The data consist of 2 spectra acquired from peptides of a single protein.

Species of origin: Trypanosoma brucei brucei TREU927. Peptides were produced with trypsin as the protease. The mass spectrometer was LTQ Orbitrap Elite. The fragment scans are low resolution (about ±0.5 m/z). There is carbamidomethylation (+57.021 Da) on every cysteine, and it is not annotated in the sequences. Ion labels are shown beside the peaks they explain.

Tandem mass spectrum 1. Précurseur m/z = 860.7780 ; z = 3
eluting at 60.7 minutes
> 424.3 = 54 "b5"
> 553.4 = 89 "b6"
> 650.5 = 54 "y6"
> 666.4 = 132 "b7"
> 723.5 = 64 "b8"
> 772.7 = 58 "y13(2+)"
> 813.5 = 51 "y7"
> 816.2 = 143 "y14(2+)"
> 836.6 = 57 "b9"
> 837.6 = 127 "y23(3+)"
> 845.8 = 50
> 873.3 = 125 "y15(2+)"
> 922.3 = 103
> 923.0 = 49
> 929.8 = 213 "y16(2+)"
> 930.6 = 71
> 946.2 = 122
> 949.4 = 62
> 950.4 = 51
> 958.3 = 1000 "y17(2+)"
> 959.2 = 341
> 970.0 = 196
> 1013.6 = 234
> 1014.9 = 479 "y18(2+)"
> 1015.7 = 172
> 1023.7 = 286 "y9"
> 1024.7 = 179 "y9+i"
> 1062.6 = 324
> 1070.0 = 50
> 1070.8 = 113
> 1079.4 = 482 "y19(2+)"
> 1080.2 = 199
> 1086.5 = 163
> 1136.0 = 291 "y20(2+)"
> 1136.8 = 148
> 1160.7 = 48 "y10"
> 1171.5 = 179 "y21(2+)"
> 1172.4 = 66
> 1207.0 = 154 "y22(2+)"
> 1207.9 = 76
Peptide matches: {"APAALELGLNSGYYHPLYGAAYLR": "very high, 99%"}

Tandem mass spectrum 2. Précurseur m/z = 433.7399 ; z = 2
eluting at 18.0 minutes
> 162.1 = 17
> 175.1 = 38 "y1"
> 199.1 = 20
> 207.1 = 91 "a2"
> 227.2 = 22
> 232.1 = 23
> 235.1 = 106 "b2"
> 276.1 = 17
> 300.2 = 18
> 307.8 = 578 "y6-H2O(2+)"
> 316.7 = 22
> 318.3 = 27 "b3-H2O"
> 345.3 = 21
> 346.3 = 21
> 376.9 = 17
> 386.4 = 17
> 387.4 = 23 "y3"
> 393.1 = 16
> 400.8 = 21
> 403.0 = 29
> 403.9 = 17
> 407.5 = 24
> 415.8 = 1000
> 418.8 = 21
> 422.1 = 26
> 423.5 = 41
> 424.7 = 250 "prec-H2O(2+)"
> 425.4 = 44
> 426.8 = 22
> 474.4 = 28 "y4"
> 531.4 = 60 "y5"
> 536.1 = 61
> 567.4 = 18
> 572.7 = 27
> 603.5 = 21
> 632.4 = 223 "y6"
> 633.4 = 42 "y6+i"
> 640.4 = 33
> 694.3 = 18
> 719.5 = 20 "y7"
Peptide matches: {"FSTGSLVR": "very high, 99%"}

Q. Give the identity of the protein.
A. Nitroreductase, putative (Tb07.21H15.90, Q57XU3).

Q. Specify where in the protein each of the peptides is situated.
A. APAALELGLNSGYYHPLYGAAYLR (173-196), FSTGSLVR (309-316).

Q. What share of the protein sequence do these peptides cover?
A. 32 out of 320 residues (10%).